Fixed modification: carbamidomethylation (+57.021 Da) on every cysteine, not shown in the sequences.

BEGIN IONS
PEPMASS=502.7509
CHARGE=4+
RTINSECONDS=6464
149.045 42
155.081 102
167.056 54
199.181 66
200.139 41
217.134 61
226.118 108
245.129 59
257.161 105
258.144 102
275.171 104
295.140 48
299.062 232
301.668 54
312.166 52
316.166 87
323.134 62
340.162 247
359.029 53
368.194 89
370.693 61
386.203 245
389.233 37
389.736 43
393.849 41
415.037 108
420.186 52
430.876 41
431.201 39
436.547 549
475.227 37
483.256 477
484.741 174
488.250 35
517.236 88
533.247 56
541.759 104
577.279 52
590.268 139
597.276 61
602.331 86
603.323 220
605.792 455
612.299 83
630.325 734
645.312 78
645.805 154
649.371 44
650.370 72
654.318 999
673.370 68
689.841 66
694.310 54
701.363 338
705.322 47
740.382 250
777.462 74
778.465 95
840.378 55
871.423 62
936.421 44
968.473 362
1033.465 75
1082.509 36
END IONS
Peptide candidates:
- KAGEPFAPGANPMHGRDQK | confident, 99%
Elemental formula: C86H134N28O26S
Calculated monoisotopic mass: 2006.9745 Da
Error: +0.0 ppm
Bonds covered: 14 of 18
Organism: Staphylococcus aureus
Measured neutral mass: 2006.974 Da
Order not shown by the fragments: K1-A2, G15-D17, Q18-K19
Matched peaks:
m/z 155.081: internal-PG
m/z 200.139: b2
m/z 217.134: internal-PF-CO
m/z 226.118: internal-APG
m/z 245.129: internal-PF
m/z 257.161: b3
m/z 258.144: y2-NH3
m/z 275.171: y2
m/z 316.166: internal-PFA
m/z 340.162: internal-PGAN
m/z 368.194: b4-H2O
m/z 370.693: y6(2+)
m/z 386.203: b4
m/z 436.547: y12(3+)
m/z 483.256: b5
m/z 484.741: y8(2+)
m/z 533.247: y9-NH3(2+)
m/z 541.759: y9(2+)
m/z 577.279: y10(2+)
m/z 597.276: y11-NH3(2+)
m/z 602.331: a6
m/z 603.323: y5
m/z 605.792: y11(2+)
m/z 630.325: b6
m/z 645.312: y12-H2O(2+)
m/z 645.805: y12-NH3(2+)
m/z 654.318: y12(2+)
m/z 673.370: a7
m/z 689.841: y13(2+)
m/z 694.310: internal-PMHGRD
m/z 701.363: b7
m/z 740.382: y6
m/z 871.423: y7
m/z 968.473: y8
m/z 1082.509: y9

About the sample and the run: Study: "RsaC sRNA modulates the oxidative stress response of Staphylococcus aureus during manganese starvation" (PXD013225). The sample was sourced from Staphylococcus aureus. Cytoplasmic protein extracts from cells grown 6 h, trypsin digestion, label-free spectral count nanoLC-MS/MS (TripleTOF 5600 or Q Exactive), in triplicate. Sample details: material: cytoplasmic proteins; method: label-free nanoLC-MS/MS. Protein digestion was performed with trypsin.